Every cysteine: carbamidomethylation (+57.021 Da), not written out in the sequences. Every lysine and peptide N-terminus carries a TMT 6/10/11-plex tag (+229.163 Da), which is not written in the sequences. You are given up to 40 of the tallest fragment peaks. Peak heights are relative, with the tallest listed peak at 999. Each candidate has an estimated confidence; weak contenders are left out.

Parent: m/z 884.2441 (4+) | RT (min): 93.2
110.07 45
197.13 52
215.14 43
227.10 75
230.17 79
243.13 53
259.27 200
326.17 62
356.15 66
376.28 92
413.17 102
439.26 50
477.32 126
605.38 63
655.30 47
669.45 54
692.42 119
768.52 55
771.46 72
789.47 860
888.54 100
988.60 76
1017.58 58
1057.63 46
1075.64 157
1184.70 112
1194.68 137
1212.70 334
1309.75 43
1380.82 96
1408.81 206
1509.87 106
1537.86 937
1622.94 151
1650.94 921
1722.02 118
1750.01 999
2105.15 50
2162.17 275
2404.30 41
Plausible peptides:
#1 LVLNVGYSHPVEIVPEEGIEIEVPSQTK (99%)
Modifications: only the fixed ones | Error: +1.1 ppm | Intensity explained: 97% | Backbone bonds with an ion: 20 of 27 | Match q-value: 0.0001 | Species: Bacillus subtilis | Residues whose order the peaks leave open: L1-N4, G6-Y7, P15-E17, I19-E20
Explained peaks: 1750.01 -> b14, 1537.86 -> b12, 1650.94 -> b13, 789.47 -> y5, 1212.70 -> b9, 2162.17 -> b18, 1408.81 -> b11, 1075.64 -> b8, 1622.94 -> a13, 1194.68 -> b9-H2O, 477.32 -> y2, 692.42 -> y4, 1722.02 -> a14, 1184.70 -> a9, 1509.87 -> a12, 413.17 -> internal-PEEG, 888.54 -> y6, 1380.82 -> a11, 376.28 -> y1, 230.17 -> whole tag, 988.60 -> b7, 227.10 -> internal-PE, 771.46 -> y5-H2O, 356.15 -> internal-PEE, 605.38 -> y3, 326.17 -> internal-PVE, 1017.58 -> y7, 768.52 -> b5, 669.45 -> b4, 243.13 -> internal-EI, 197.13 -> internal-PV, 439.26 -> internal-PVEI, 2105.15 -> b17, 655.30 -> internal-PEEGIE, 1057.63 -> b8-H2O, 110.07 -> imm. H, 215.14 -> internal-EI-CO, 1309.75 -> b10, 2404.30 -> b20

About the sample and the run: The sample was sourced from Bacillus subtilis PY79. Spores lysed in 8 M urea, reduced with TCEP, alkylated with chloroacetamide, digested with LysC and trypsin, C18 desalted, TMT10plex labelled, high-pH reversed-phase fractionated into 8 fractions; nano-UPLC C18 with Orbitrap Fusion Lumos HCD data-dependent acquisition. Conditions of this sample: strain: PY79; material: mature spores; extract: high pH reversed-phase peptide fraction; fraction: 4. Protease used: trypsin.